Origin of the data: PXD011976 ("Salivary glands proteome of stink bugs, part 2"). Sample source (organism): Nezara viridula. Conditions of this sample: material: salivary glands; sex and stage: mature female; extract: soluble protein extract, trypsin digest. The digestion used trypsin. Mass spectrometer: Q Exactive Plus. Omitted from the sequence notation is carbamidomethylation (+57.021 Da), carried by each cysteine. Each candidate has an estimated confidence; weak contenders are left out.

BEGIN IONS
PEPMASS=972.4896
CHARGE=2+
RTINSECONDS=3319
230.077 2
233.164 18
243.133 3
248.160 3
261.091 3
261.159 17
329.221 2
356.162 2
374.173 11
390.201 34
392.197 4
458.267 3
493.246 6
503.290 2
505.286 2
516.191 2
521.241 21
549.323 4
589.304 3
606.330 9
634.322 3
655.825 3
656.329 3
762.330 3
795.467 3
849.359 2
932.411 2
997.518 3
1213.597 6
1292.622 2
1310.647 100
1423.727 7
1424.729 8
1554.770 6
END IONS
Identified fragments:
mz,ion
248.16,y2 +TK
549.32,y5 +STL
997.52,y9
1213.60,y11 +SE
1310.65,y12 +P
655.83,y12(2+)
1423.73,y13 +L
1554.77,y14 +M
261.16,b2 +FL
390.20,b3 +E
521.24,b4 +M
634.32,b5 +L
233.16,a2
493.25,a4
606.33,a5
243.13,internal LE
261.09,internal EM
356.16,internal LEM-18
374.17,internal LEM
516.19,internal PSESD
656.33,y12(2+) 13C
1424.73,y13 13C
Best match: FLEMLPSESDFVSTLTK (0.99)
Modifications: none | Molecular formula: C88H138N18O29S | Monoisotopic mass: 1942.9598 Da | Precursor mass error: +2.5 ppm | Cleavages seen: 8 of 16 | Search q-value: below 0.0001 | Protein: AP complex subunit beta (NEZAVI_LOCUS11717, A0A9P0MS76) | Protein positions: 267-283 | Order not shown by the fragments: F1-L2, S7-E8, S9-V12, S13-L15, T16-K17